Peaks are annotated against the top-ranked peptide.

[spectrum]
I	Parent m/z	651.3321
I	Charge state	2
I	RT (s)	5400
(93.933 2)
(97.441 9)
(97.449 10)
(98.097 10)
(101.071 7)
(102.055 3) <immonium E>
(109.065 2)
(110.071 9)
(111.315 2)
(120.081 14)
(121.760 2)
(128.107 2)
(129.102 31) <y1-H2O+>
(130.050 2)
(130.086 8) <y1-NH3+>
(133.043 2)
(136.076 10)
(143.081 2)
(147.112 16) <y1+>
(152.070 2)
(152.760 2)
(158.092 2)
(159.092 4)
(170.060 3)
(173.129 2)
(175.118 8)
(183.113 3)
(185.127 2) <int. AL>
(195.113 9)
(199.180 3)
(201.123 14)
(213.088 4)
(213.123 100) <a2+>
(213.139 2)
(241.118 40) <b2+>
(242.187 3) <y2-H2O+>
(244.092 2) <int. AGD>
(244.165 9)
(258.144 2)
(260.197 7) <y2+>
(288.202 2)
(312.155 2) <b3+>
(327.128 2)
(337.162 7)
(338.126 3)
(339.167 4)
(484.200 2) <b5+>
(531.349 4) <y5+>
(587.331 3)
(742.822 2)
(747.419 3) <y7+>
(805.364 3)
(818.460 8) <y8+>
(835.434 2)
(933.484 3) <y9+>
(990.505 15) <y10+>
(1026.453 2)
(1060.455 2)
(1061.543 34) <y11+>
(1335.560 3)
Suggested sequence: (+26)-DVAGDASESALLK
Confidence: very likely, 85%
Next best: none
Precursor error: -1.1 ppm
Matched intensity: 60%
Source protein: Sodium/potassium-transporting ATPase subunit alpha-3 (Atp1a3, Q6PIC6)
Position in protein: 436-448
Precursor neutral mass: 1300.650 Da

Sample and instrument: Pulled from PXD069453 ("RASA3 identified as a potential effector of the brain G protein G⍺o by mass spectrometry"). In terms of species, the sample is from Mus musculus. Whole brain lysate pretreated with GDP or GTPγS; anti-Gαo or control IgG crosslinked-bead IP; short SDS-PAGE gel plug, in-gel trypsin digestion; nanoACQUITY UPLC C18, Q Exactive Plus DDA HCD. The sample: material: whole brain lysate immunoprecipitate; treatment: anti-Gαo IP, GDP; dose: 100 µM nucleotide; extract: gel plug in-gel tryptic digest. The proteins had been digested by trypsin. Fragmentation was carried out by HCD, with Q Exactive Plus as the instrument.